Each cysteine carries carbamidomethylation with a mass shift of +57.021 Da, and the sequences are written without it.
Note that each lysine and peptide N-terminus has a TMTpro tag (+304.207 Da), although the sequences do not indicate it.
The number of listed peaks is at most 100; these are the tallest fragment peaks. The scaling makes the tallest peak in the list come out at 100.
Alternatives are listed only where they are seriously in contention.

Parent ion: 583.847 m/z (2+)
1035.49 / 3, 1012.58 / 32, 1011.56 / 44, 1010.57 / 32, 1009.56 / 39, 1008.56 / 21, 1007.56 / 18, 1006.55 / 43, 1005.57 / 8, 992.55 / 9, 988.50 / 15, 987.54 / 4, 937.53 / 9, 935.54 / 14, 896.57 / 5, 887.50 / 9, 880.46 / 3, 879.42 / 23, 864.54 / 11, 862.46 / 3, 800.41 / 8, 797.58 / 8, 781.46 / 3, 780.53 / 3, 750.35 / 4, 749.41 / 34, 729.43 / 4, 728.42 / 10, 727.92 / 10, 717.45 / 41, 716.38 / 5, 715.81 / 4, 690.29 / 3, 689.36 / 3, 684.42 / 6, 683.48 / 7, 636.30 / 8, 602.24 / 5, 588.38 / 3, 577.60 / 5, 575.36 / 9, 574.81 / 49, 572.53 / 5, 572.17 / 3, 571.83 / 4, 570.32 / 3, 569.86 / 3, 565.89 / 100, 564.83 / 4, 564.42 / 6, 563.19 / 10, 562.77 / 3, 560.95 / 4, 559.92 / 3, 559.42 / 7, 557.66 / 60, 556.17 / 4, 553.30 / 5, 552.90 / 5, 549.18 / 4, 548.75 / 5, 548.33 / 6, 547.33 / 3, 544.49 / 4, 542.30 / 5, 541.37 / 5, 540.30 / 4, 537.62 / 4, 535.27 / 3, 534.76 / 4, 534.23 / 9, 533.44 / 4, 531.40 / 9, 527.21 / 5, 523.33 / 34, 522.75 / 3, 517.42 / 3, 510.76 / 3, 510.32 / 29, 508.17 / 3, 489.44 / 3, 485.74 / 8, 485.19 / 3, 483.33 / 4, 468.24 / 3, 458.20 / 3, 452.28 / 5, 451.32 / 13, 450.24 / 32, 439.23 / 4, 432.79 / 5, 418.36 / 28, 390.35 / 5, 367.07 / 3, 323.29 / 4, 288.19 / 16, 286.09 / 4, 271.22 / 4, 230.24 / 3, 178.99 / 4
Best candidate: ILGEFAGR
Reliability: almost certain
Chemical formula: C47[13C]7H88N12[15N]2O14
Share of listed intensity explained: 24%
Protein: Uncharacterized protein (KY5_3297c, A0A291QA13)
Protein positions: 500-507
Taxon: Streptomyces formicae
Annotation: a1 (390.35), b1 (418.36), y4 (450.24), y4 13C (451.32), b2 (531.40), b3-H2O (570.32), precursor-H2O²⁺ (574.81), b3 (588.38), y6 (636.30), b4 (717.45), y7 (749.41), y7 13C (750.35), b5 (864.54), b6 (935.54), b7 (992.55)

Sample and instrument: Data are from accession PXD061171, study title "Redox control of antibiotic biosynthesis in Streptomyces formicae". This one is from Streptomyces formicae. Conditions of this sample: material: whole-cell biomass; medium: SFM agar; time: 5 days growth. The enzyme used for digestion was trypsin. Peptides were fragmented with CID and the spectra were recorded on Orbitrap Eclipse. Expect fragment mass errors of up to 0.5 m/z.